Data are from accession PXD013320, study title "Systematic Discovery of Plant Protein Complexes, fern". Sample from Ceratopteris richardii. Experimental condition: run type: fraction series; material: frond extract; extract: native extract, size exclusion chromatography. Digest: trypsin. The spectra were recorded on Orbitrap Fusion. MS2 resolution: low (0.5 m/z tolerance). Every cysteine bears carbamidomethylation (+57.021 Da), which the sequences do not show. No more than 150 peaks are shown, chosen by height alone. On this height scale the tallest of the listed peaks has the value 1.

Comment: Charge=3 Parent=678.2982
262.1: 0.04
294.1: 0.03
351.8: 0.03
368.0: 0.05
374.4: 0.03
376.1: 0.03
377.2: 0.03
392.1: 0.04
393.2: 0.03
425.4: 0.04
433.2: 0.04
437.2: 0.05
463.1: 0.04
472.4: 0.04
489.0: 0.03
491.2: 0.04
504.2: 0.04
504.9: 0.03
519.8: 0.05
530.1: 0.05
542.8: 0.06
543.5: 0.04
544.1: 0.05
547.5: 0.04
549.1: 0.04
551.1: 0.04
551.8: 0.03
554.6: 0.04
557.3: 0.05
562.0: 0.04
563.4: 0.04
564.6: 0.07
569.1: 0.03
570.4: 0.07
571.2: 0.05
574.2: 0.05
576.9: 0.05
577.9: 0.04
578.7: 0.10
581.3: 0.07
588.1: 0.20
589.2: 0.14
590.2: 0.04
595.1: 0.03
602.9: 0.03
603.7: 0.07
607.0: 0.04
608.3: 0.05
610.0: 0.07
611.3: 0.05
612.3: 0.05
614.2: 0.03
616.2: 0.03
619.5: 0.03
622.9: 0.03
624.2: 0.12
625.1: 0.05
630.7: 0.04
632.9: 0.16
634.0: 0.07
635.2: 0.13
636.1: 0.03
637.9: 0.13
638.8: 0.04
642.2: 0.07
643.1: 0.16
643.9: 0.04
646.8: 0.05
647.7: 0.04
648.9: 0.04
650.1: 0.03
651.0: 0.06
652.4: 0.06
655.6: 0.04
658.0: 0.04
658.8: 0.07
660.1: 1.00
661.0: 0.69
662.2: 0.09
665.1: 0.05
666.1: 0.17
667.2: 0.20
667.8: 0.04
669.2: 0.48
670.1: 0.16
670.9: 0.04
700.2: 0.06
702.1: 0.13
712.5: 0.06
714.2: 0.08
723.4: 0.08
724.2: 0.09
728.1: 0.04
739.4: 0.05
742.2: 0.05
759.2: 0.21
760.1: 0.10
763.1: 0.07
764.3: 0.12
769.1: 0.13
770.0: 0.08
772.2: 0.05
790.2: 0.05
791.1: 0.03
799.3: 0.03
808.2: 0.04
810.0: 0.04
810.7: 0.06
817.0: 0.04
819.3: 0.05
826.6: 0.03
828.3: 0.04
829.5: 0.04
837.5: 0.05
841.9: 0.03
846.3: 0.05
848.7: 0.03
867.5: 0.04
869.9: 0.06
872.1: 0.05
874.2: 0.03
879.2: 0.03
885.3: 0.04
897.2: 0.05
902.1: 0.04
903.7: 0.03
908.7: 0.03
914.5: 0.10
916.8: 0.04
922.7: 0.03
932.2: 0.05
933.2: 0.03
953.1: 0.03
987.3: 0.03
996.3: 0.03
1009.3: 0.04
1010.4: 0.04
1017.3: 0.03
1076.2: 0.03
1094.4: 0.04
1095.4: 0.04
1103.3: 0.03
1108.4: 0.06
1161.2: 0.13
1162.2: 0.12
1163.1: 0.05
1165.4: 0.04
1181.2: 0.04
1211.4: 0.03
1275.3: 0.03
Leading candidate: IYDYDVYNDLGNPDNDK, 0.99
Mods: none | Monoisotopic mass: 2031.8698 Da | Mass error: +1.5 ppm | Cleavages seen: 8 of 16 | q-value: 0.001 | Protein: Lipoxygenase (KP509_38G012900, A0A8T2Q1X5) | Protein positions: 249-265 | Observed mass: 2031.873 Da | Order taken from the database: I1-D3, Y4-V6, D9-L10, P13-D14, N15-K17
Peak assignments: y_7 759.2; y_5 588.1; b_11 2+ 666.1; y_11 2+ 632.9; b_10 2+ 637.9; y_6 702.1; b_6 769.1; y_11-NH3 2+ or y_11-H2O 2+ 624.2; y_7 isotope 760.1; b_12-H2O 2+ 714.2; b_6 isotope 770.0; b_7 932.2; b_3 392.1; y_9 987.3; y_3 376.1; b_7 isotope 933.2